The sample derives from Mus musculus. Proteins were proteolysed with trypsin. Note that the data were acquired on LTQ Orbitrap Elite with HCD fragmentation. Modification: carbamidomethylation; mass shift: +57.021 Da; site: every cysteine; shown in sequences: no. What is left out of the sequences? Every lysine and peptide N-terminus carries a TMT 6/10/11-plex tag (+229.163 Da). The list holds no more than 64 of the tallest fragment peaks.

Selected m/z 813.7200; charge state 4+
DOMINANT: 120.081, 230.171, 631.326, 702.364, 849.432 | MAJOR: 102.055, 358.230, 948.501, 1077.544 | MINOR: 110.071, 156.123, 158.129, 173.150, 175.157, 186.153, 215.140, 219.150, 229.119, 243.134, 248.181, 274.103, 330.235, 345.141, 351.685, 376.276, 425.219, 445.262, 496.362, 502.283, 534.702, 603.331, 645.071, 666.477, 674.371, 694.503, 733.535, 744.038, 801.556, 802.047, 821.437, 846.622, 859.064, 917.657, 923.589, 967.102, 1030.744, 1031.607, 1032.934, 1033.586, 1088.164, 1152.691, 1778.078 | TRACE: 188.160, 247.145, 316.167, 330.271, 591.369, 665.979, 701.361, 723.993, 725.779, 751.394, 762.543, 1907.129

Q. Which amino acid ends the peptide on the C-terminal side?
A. Lysine, K.

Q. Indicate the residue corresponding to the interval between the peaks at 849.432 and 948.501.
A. The step is 99.069; valine (V) has residue mass 99.068 and matches it.

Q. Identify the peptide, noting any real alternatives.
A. QSGEAFVELESEDDVKLALKK
Certainty: high

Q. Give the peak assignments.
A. E immonium (102.055); F immonium (120.081); internal EL-CO (215.140); internal FV-CO (219.150); internal VE (229.119); intact tag (230.171); internal EL (243.134); internal FV (247.145); internal SGE (274.103); a1 (330.235); internal SGEA (345.141); b1 (358.230); y1 (376.276); b2 (445.262); y7^3+ (496.362); b3 (502.283); y8^3+ (534.702); a4 (603.331); b4 (631.326); y11^3+ (645.071); a5 (674.371); y6^2+ (694.503); b5 (702.364); y13^3+ (725.779); y2 (733.535); y7^2+ (744.038); y8^2+ (801.556); a6 (821.437); y3 (846.622); b6 (849.432); y9^2+ (859.064); y4 (917.657); y10^2+ (923.589); b7 (948.501); y11^2+ (967.102); y5 (1030.744); b8 (1077.544); y13^2+ (1088.164); y14^2+ (1152.691)